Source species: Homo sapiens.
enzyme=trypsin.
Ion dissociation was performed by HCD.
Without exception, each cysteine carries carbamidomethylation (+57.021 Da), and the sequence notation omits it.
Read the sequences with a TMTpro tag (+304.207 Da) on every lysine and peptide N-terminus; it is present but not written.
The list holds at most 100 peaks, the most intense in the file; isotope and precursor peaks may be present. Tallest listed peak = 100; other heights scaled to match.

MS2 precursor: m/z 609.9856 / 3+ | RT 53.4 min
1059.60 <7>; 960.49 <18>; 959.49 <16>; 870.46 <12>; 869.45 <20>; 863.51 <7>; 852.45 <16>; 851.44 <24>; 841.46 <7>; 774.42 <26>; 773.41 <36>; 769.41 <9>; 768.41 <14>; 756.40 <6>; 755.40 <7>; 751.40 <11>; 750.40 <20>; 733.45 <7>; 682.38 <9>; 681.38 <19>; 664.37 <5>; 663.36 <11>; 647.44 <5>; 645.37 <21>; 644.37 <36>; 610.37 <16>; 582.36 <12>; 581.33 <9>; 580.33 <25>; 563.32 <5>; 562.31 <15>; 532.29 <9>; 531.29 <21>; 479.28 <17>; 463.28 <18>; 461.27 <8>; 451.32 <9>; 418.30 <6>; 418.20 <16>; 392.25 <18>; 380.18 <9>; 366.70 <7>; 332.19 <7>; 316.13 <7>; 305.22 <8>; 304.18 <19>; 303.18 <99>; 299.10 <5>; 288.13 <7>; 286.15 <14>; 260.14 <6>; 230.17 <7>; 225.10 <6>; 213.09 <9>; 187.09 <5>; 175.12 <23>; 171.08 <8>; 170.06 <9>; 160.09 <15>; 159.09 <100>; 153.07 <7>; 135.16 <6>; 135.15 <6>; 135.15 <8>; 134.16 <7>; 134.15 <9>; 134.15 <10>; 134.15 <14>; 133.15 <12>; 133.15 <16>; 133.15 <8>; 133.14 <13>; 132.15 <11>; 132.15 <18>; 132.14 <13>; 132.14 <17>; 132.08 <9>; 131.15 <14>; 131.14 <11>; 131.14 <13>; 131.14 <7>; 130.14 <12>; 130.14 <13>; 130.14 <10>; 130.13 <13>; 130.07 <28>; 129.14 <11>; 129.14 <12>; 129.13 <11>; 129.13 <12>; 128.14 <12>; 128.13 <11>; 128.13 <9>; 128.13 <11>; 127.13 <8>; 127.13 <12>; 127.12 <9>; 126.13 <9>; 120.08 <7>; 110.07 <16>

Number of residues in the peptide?
Its length is 13 residues.

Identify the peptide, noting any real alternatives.
SSTTSTWELLDQR
Confidence: near certain, 99%
Next best: none

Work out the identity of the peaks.
175.12 = y1 | 303.18 = y2 | 418.20 = y3 | 531.29 = y4 | 644.37 = y5 | 773.41 = y6 | 959.49 = y7 | 392.25 = b1 | 479.28 = b2 | 580.33 = b3 | 681.38 = b4 | 768.41 = b5 | 869.45 = b6 | 286.15 = y2-NH3 | 755.40 = y6-H2O | 461.27 = b2-H2O | 562.31 = b3-H2O | 663.36 = b4-H2O | 750.40 = b5-H2O | 851.44 = b6-H2O | 841.46 = a6 | 260.14 = int. TW-CO | 288.13 = int. TW | 316.13 = int. WE | 159.09 = immonium W | 305.22 = whole tag | 126.13 = reporter ion | 127.12 = reporter ion | 127.13 = reporter ion | 127.13 = reporter ion | 128.13 = reporter ion | 128.13 = reporter ion | 128.13 = reporter ion | 128.14 = reporter ion | 129.13 = reporter ion | 129.13 = reporter ion | 129.14 = reporter ion | 129.14 = reporter ion | 130.13 = reporter ion | 130.14 = reporter ion | 130.14 = reporter ion | 130.14 = reporter ion | 131.14 = reporter ion | 131.14 = reporter ion | 131.14 = reporter ion | 131.15 = reporter ion | 132.14 = reporter ion | 132.14 = reporter ion | 132.15 = reporter ion | 132.15 = reporter ion | 133.14 = reporter ion | 133.15 = reporter ion | 133.15 = reporter ion | 133.15 = reporter ion | 134.15 = reporter ion | 134.15 = reporter ion | 134.15 = reporter ion | 134.16 = reporter ion | 135.15 = reporter ion | 135.15 = reporter ion | 135.16 = reporter ion | 160.09 = immonium W isotope | 304.18 = y2 isotope | 532.29 = y4 isotope | 563.32 = b3-H2O isotope | 581.33 = b3 isotope | 645.37 = y5 isotope | 664.37 = b4-H2O isotope | 682.38 = b4 isotope | 751.40 = b5-H2O isotope | 756.40 = y6-H2O isotope | 769.41 = b5 isotope | 774.42 = y6 isotope | 852.45 = b6-H2O isotope | 870.46 = b6 isotope | 960.49 = y7 isotope